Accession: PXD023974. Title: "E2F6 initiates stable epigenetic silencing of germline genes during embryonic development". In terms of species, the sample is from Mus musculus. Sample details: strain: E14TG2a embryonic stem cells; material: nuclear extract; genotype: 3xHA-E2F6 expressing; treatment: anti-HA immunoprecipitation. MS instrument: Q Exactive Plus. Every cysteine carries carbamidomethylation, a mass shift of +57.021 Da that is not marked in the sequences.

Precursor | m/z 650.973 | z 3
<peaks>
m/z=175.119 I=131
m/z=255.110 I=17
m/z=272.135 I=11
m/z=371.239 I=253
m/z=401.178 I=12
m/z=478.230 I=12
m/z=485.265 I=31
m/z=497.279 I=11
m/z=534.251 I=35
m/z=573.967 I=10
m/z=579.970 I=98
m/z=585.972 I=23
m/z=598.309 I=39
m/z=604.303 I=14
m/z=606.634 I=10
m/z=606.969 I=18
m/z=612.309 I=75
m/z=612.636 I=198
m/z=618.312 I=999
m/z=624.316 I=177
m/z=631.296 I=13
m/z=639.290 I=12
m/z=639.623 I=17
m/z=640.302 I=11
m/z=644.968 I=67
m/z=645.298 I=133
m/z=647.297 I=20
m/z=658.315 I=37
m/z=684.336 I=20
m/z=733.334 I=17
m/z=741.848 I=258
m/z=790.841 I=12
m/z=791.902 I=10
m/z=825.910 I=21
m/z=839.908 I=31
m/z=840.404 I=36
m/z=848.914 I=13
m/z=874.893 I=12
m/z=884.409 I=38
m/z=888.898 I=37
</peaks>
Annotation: 175.119 y1 +R; 371.239 y3 +PV; 534.251 y10(2+); 647.297 y12(2+) +PE; 612.636 y16(3+); 272.135 b2 +DR; 401.178 b3 +E; 658.315 b5 +KE; 884.409 b7 +PE; 478.230 b8(2+) +A; 790.841 b14(2+); 888.898 b16(2+) +PV; 497.279 y5-H3PO4; 485.265 y10-H3PO4(2+); 598.309 y12-H3PO4(2+); 255.110 b2-NH3; 640.302 b5-H2O; 741.848 b14-H3PO4(2+); 839.908 b16-H3PO4(2+); 618.312 p-H3PO4(3+); 644.968 p-H2O(3+); 645.298 p-NH3(3+); 840.404 b16-H3PO4(2+) 13C
Potential peptides:
  DREKEPEAASSRGS[Phospho]PVR, 0.90
Elemental formula: C75H128N27O32P
Protein match: Ubiquitin carboxyl-terminal hydrolase 39 (Usp39, Q3TIX9)
Location: 33-49
Taxon: Mus musculus
Residues whose order the peaks leave open: K4-E5, P6-E7, A9-S14, P15-V16